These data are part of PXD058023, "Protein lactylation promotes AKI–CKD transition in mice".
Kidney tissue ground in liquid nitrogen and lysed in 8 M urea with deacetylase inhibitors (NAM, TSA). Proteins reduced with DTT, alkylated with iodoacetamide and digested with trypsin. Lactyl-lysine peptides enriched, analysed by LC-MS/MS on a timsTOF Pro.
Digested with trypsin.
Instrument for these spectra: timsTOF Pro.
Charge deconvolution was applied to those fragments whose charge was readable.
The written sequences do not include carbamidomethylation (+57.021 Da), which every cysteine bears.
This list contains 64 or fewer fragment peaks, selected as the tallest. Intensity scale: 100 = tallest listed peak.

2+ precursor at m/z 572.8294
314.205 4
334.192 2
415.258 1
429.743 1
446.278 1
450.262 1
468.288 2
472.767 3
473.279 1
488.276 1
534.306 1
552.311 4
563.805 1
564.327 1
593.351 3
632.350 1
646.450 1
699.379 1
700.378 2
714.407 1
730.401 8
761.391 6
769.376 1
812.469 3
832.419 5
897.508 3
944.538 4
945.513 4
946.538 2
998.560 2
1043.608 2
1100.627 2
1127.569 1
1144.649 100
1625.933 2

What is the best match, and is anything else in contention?
TVK(hib)HFIWK - 90%

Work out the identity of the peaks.
446.278 y3 | 593.351 y4 | 730.401 y5 | 944.538 y6 | 472.767 y6^2 | 1043.608 y7 | 415.258 b3 | 552.311 b4 | 699.379 b5 | 812.469 b6 | 998.560 b7 | 534.306 b4-H2O | 1144.649 parent

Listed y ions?
y3, y4, y5, y6 and y7.

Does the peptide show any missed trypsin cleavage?
No.

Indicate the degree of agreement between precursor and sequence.
The m/z calculates to 572.8293, so the error is +0.2 ppm.

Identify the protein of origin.
WD repeat-containing protein 48 (Wdr48, Q8BH57), residues 655 to 662.